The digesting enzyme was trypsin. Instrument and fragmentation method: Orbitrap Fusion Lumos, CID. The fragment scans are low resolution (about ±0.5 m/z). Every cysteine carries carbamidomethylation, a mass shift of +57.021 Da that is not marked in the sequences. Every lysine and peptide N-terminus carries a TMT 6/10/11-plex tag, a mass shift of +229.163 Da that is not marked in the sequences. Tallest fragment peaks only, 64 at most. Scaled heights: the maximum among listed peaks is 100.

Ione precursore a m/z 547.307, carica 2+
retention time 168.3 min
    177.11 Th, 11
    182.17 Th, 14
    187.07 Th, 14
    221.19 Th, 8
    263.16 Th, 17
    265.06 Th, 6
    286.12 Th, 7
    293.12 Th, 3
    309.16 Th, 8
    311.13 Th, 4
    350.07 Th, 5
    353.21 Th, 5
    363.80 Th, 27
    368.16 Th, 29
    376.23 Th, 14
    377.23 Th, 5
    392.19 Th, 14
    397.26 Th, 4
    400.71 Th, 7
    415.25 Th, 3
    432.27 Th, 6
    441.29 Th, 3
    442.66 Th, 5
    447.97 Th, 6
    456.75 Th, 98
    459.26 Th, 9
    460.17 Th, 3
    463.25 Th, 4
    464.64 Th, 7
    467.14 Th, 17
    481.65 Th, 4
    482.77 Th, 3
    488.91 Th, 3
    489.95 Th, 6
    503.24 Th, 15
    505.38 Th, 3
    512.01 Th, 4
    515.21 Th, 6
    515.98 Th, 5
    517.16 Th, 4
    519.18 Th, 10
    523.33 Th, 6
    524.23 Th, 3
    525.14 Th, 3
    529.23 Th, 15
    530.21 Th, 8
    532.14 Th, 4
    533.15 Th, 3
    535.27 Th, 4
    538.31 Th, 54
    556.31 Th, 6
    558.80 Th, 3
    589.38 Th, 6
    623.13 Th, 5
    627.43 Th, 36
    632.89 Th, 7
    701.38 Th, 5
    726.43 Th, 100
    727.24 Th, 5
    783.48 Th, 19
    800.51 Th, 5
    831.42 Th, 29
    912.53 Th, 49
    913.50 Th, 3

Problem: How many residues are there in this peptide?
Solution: The peptide is 8 residues long.

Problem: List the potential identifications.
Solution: LNVAVGEY
Probability correct: 99%

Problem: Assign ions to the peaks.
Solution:
182.17  y1
311.13  y2
368.16  y3
467.14  y4
556.31  b3
627.43  b4
726.43  b5
783.48  b6
912.53  b7
293.12  y2-H2O
727.24  b5 M+1
913.50  b7 M+1

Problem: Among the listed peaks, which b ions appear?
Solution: b3, b4, b5, b6 and b7.

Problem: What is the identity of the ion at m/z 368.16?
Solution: Identity of m/z 368.16: y3 - the last 3 residues (GEY), charge 1+.

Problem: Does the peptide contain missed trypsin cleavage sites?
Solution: Zero missed sites.

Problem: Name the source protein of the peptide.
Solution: Isoamyl acetate-hydrolyzing esterase 1 homolog (Iah1, Q711G3), residues 155 to 162.